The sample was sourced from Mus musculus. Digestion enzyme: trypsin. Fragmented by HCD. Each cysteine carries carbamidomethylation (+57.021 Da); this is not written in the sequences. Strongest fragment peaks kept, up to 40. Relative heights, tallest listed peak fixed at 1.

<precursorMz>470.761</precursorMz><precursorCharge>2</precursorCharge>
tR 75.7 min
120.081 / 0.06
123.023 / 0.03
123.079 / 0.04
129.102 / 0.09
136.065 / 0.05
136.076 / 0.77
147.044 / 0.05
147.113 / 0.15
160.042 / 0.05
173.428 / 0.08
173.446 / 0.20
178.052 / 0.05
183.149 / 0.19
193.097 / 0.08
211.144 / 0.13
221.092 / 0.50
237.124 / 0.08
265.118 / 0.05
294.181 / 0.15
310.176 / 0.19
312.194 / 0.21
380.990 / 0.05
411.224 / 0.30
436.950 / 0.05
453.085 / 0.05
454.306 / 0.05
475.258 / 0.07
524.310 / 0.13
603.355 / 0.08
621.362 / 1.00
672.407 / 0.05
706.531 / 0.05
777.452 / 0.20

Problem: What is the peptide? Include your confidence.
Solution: YGVPLTYK, almost certain, 99%

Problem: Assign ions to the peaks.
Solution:
ion	m/z
y1-H2O	129.102
imm Y	136.076
y1	147.113
PL-CO internal	183.149
a2	193.097
PL internal	211.144
b2	221.092
TY-CO internal	237.124
TY internal	265.118
PLT-H2O internal	294.181
y2	310.176
PLT internal	312.194
y3	411.224
PLTY internal	475.258
y4	524.310
y5-H2O	603.355
y5	621.362
y7	777.452

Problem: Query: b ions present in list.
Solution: b2.

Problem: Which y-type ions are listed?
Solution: y1, y2, y3, y4, y5 and y7.